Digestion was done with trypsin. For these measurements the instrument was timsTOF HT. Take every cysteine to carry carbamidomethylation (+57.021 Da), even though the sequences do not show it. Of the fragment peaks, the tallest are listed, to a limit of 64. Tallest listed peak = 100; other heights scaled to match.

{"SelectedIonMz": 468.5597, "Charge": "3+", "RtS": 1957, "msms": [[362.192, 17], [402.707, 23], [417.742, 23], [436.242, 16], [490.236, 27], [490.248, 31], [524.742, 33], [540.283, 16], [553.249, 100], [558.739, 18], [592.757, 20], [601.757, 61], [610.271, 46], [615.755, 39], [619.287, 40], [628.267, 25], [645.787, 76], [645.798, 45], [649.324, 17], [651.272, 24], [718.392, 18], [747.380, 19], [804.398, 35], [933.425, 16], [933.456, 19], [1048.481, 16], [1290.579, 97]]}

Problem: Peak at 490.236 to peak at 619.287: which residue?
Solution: The distance between the peaks is 129.051, which fits the residue mass of glutamate (E), 129.043.

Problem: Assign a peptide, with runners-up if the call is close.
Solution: LANGDEGKEWER
Estimated confidence: secure

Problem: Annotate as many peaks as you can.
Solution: y9++ 553.249, y11 1290.579, y11++ 645.787, y10-NH3++ 601.757, y10++ 610.271, y4 619.287, y6 804.398, y8++ 524.742, y3 490.236, y6++ 402.707, y7 933.456, y5 747.380, y8 1048.481

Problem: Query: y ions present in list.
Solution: y3, y4, y5, y6, y7, y8, y9, y10 and y11.

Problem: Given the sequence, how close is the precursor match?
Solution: Using the theoretical m/z of 468.5565, one obtains an error of +6.8 ppm.